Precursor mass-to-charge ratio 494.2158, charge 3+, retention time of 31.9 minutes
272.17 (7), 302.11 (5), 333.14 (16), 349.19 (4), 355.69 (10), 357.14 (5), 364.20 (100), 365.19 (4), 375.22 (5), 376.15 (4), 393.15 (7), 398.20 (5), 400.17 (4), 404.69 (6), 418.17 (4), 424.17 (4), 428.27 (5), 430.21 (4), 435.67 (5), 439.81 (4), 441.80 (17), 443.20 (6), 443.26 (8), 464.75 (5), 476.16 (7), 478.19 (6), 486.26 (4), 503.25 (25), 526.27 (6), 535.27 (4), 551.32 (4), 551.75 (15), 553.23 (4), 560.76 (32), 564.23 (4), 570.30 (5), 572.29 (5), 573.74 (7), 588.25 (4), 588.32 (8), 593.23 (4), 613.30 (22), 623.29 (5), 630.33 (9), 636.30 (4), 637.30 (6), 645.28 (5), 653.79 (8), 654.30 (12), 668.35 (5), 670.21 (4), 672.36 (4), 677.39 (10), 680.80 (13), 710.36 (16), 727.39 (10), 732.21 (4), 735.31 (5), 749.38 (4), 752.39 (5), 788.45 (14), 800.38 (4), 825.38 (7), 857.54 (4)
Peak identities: 272.17 (y2 +PR), 428.27 (y3 +R), 630.33 (y5 +SD), 727.39 (y6 +P), 364.20 (y6 2+), 503.25 (y8 2+ +YD), 560.76 (y9 2+ +D), 653.79 (y10 2+ +W), 476.16 (b3 +C[Propionamide]WD), 526.27 (y4-NH3), 613.30 (y5-NH3), 710.36 (y6-NH3), 355.69 (y6-NH3 2+), 825.38 (y7-NH3), 551.75 (y9-H2O 2+), 645.28 (y10-NH3 2+), 333.14 (a2), 302.11 (internal-WD), 376.15 (internal-YDP), 654.30 (y10 2+ 13C)
Top hit: C[Propionamide]WDYDPSDRPR, probability 99%
PTMs: propionamide on C1 | Monoisotopic mass: 1479.6201 Da | Error: +3.7 ppm | Intensity explained: 57% | Bond coverage: 7 of 10 | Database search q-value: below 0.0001 | Organism: Homo sapiens | Measured neutral mass: 1479.626 Da | Stretches of unproven order: Y4-D5, S7-D8, P10-R11

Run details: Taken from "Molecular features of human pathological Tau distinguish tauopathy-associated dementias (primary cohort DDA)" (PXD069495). The sample was obtained from Homo sapiens. The sample: material: cerebral cortex; clinical group: chronic traumatic encephalopathy; extract: sarkosyl-insoluble fraction. The digest was prepared with trypsin. Data were collected on timsTOF Pro.